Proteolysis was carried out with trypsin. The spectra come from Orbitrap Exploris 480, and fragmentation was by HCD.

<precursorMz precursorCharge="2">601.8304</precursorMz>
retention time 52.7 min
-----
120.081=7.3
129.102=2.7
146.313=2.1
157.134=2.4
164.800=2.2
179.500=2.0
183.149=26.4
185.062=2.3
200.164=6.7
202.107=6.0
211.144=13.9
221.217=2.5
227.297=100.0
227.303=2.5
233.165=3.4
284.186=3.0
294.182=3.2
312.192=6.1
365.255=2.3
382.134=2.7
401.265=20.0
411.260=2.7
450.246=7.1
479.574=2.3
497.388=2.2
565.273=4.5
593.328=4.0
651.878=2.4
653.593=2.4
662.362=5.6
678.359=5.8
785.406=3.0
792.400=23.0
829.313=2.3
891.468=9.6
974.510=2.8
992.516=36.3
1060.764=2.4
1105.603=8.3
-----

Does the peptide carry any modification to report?
No.

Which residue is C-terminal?
The residue is arginine (R).

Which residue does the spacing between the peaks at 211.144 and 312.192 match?
A difference of 101.048 is observed; it matches threonine (T), residue mass 101.048.

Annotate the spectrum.
120.081 Imm-F
183.149 a2
211.144 b2
294.182 b3-H2O
312.192 b3
411.260 b4
450.246 y3
565.273 y4
678.359 y5
792.400 y6
891.468 y7
974.510 y8-H2O
992.516 y8
1105.603 y9

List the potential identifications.
PLTVNLDFQR, probability 0.99

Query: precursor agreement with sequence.
Theoretical m/z 601.8300; mass error +0.6 ppm.

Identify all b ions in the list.
b2, b3 and b4.

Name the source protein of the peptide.
Acid ceramidase (ASAH1, Q13510), residues 184 to 193.